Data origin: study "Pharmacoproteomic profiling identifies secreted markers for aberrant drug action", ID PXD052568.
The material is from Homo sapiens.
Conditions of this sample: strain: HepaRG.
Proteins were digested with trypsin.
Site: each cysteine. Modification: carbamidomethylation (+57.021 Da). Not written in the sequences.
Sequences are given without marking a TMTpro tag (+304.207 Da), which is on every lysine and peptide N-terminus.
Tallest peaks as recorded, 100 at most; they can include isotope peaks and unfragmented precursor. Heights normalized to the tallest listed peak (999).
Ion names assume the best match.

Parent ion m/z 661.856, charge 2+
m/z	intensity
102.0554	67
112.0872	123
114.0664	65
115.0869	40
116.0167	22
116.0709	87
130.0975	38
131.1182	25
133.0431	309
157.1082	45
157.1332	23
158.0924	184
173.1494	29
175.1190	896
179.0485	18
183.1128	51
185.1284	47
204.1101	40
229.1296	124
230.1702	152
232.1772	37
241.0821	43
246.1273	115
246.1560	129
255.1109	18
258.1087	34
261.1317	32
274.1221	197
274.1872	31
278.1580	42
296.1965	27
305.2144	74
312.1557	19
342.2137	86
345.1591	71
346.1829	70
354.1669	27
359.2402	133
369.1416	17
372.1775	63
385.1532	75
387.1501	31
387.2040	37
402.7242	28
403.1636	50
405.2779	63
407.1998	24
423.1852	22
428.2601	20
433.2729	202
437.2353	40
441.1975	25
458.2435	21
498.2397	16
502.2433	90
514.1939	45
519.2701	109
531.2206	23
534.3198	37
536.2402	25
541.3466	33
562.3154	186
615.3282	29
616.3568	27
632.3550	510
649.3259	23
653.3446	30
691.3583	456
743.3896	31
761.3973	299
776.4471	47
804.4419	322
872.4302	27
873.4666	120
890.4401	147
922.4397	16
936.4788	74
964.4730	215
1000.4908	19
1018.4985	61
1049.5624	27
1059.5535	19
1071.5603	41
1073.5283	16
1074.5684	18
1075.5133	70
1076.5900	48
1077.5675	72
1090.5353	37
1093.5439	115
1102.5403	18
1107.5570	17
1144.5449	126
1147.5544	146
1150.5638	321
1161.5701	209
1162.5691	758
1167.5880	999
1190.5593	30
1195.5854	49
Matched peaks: 102.0554 (E immonium), 112.0872 (R-NH3 immonium), 133.0431 (C(cam) immonium), 157.1082 (y1-H2O), 157.1332 (internal-LA-CO), 158.0924 (y1-NH3), 175.1190 (y1), 185.1284 (internal-LA), 229.1296 (y2-NH3), 246.1273 (internal-LC-CO), 246.1560 (y2), 274.1221 (internal-LC), 305.2144 (tag ion), 342.2137 (y3-NH3), 345.1591 (internal-CLA), 354.1669 (internal-EEL-H2O), 359.2402 (y3), 372.1775 (internal-EEL), 385.1532 (internal-ELC-H2O), 387.2040 (internal-LCL), 403.1636 (internal-ELC), 405.2779 (a1), 433.2729 (b1), 458.2435 (internal-LCLA), 502.2433 (y4-NH3), 519.2701 (y4), 534.3198 (a2), 562.3154 (b2), 615.3282 (y5-NH3), 632.3550 (y5), 653.3446 (parent-NH3(2+)), 691.3583 (b3), 743.3896 (y6-H2O), 761.3973 (y6), 776.4471 (a4), 804.4419 (b4), 872.4302 (y7-H2O), 890.4401 (y7), 936.4788 (a5), 964.4730 (b5), 1059.5535 (b6-H2O)
Suggested sequence: QEELCLAR
Confidence: 99%
Modified residues: only the fixed ones
Chemical formula: C49[13C]7H96N14[15N]2O18S
Monoisotopic mass: 1321.6985 Da
Cleavages seen: 7 of 7
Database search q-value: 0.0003
From protein: Retinol-binding protein 4 (RBP4, P02753)
Residues the ladder does not order: none